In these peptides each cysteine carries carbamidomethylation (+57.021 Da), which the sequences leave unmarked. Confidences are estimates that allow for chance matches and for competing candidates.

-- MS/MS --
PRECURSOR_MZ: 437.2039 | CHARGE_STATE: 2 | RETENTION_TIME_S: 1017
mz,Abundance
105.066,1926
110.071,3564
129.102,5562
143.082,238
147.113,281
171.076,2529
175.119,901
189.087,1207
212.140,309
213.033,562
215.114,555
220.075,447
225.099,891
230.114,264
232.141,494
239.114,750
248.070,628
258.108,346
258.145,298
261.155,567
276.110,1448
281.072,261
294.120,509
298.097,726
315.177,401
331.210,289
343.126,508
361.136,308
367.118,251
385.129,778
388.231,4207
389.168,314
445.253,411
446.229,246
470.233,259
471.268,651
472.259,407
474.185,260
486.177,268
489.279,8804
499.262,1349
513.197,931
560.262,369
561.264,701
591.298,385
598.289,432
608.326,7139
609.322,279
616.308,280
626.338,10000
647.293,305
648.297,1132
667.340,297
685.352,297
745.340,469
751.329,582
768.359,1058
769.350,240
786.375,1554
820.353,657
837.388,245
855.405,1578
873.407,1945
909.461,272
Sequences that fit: {"SCHTGVGR": "high"}
Mods: only the fixed ones
Monoisotopic mass: 872.3923 Da
Error: +1.1 ppm
Cleavages seen: 7 of 7
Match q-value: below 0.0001
Neutral mass: 872.393 Da
Order not fixed by the main ion series: none
Assigned peaks: 175.119 = y1 +R | 232.141 = y2 +G | 331.210 = y3 +V | 388.231 = y4 +G | 489.279 = y5 +T | 626.338 = y6 +H | 786.375 = y7 +C | 248.070 = b2 +SC | 385.129 = b3 +H | 486.177 = b4 +T | 215.114 = y2-NH3 | 471.268 = y5-H2O | 608.326 = y6-H2O | 768.359 = y7-H2O | 367.118 = b3-H2O | 220.075 = a2 | 239.114 = int(HT) | 258.145 = int(TGV) | 298.097 = int(CH) | 110.071 = Imm-H

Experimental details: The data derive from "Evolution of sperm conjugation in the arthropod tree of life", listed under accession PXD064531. Sample conditions: organism: Cuerna striata; material: spermatostyles (pooled from several males); extract: SDS-PAGE gel slice, in-gel tryptic digest; fraction: gel slice 3. The proteins had been digested by trypsin. Spectrometer: Orbitrap Fusion Lumos.